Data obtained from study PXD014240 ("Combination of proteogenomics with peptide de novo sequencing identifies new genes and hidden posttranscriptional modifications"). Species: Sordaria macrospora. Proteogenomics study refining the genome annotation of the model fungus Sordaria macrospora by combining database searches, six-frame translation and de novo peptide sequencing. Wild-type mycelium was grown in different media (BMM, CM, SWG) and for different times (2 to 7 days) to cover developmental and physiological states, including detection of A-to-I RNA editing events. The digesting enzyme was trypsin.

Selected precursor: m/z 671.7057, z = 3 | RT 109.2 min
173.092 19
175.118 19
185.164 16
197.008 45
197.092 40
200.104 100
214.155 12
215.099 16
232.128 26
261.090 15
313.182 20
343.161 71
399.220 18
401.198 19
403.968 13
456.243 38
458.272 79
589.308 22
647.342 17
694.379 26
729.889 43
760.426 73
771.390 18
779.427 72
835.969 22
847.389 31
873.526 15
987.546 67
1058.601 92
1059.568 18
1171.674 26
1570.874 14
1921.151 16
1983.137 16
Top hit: [+42.0106]-TAQLVASELANLIQESKR
Confidence in the match: 0.99
PTMs: acetylation on the N-terminus
Elemental formula: C86H149N25O30
Calculated monoisotopic mass: 2012.0902 Da
Precursor error: +2.5 ppm
Cleavages seen: 12 of 17
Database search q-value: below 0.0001
Protein: MON2 protein (SMACR_03354, A0A8S8ZKV0)
Organism: Sordaria macrospora
Neutral mass: 2012.095 Da
Order not fixed by the main ion series: T1-A2, S7-E8, Q14-K17
Labelled peaks: y1 (175.118), b2-H2O (197.092), internal AQ (200.104), b2 (215.099), b3 (343.161), internal ASEL (401.198), b4 (456.243), y5 (647.342), y12^2 (694.379), y13^2 (729.889), y6 (760.426), y14^2 (779.427), y15^2 (835.969), y7 (873.526), y8 (987.546), y9 (1058.601), y10 (1171.674)